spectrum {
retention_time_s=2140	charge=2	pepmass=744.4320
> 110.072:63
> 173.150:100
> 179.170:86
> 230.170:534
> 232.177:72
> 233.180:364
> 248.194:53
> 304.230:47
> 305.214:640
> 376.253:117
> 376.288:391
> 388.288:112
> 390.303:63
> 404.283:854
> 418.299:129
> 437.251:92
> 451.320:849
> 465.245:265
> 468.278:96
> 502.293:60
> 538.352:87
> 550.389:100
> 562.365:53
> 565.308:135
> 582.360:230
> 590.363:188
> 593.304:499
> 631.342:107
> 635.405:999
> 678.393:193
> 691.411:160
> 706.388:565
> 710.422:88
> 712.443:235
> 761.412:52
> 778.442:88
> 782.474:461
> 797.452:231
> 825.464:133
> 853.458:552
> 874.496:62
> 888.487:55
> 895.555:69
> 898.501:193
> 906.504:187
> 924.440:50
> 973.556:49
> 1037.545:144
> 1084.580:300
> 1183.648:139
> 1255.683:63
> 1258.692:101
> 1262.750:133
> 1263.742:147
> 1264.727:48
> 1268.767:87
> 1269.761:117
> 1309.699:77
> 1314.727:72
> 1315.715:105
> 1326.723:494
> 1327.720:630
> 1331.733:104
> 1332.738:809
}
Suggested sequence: [+304.2071]-VWTSQMK[+304.2071]
Match confidence: 99%
Molecular formula: C55[13C]14H112N12[15N]4O17S; Theoretical neutral mass: 1486.8463 Da; Precursor error: +2.1 ppm; Bonds covered: 6 of 6; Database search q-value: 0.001; Species: Homo sapiens; Precursor neutral mass: 1486.849 Da; Order taken from the database: none
Identified fragments:
- 451.320: y1
- 582.360: y2
- 710.422: y3
- 797.452: y4
- 898.501: y5
- 1084.580: y6
- 404.283: b1
- 590.363: b2
- 691.411: b3
- 778.442: b4
- 906.504: b5
- 1037.545: b6
- 888.487: b5-H2O
- 376.288: a1
- 562.365: a2
- 305.214: whole tag

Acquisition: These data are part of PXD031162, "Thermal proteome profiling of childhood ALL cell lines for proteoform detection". organism=Homo sapiens. Sample conditions: material: cells; health: childhood B cell precursor acute lymphoblastic leukemia; extract: soluble protein after heat treatment; fraction: 56. The peptides result from digestion with trypsin. MS2 spectra: HCD, acquired on Q Exactive HF.